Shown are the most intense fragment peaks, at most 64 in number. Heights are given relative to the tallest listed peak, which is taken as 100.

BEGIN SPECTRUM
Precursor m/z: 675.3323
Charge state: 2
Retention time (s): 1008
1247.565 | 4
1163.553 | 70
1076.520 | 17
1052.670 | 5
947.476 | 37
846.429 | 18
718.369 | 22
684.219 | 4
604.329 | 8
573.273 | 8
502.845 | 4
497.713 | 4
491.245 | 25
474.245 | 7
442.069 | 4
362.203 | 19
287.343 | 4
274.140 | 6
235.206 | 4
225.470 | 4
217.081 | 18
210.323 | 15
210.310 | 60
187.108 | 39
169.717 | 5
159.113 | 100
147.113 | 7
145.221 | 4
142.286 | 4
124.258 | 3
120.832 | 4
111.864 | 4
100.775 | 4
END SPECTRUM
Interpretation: SVSETQNIESQK [confident, 99%]
Molecular formula: C54H92N16O24
Calculated monoisotopic mass: 1348.6470 Da
Intensity explained: 74%
Cleavages seen: 9 of 11
Protein match: Shieldin complex subunit 2 (SHLD2, Q86V20)
Position in protein: 95-106
Species: Homo sapiens
Observed mass: 1348.650 Da
Residues whose order the peaks leave open: S1-V2, S10-Q11
Peak annotations: y1+ 147.113, y3+ 362.203, y4+ 491.245, y5+ 604.329, y6+ 718.369, y7+ 846.429, y8+ 947.476, y8++ 474.245, y9+ 1076.520, y10+ 1163.553, b2+ 187.108, b3+ 274.140, y10-H2O++ 573.273, a2+ 159.113, int(SE) 217.081

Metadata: organism=Homo sapiens. Recorded for this sample: strain: U2OS; material: cells; method: Q Exactive HF; fraction: F0. Cleavage enzyme: trypsin. Fragmentation used: HCD.